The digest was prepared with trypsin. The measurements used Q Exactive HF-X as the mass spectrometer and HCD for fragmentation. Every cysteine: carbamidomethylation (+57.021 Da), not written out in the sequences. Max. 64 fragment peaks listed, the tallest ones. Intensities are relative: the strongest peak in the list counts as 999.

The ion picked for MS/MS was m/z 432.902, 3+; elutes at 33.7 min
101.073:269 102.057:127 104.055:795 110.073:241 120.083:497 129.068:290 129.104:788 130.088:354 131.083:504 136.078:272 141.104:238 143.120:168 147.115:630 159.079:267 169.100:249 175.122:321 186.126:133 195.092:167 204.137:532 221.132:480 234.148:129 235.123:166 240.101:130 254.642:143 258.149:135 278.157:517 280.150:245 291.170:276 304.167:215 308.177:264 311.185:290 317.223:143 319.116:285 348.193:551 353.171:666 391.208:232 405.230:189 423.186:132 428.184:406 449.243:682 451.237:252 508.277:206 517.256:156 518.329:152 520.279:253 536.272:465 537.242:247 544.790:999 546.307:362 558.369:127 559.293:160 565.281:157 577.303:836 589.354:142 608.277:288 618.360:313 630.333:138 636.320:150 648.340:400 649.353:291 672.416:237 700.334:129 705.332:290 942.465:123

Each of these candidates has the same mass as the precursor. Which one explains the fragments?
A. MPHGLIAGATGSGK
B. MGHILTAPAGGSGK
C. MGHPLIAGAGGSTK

Choice A (MPHGLIAGATGSGK). A count of matched b and y ions gives 11 for A, 4 for B and 8 for C.

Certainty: 99%
What each peak is: 104.055 = imm(M) | 110.073 = imm(H) | 129.104 = y1-H2O | 130.088 = y1-NH3 | 147.115 = y1 | 186.126 = y2-H2O | 204.137 = y2 | 280.150 = y7-H2O 2+ | 291.170 = y3 | 308.177 = int HGL | 311.185 = y11 3+ | 348.193 = y4 | 405.230 = int PHGL | 423.186 = b4 | 449.243 = y5 | 508.277 = a5 | 520.279 = y6 | 536.272 = b5 | 559.293 = y7-H2O | 577.303 = y7 | 589.354 = int PHGLIA | 630.333 = y8-H2O | 648.340 = y8 | 649.353 = b6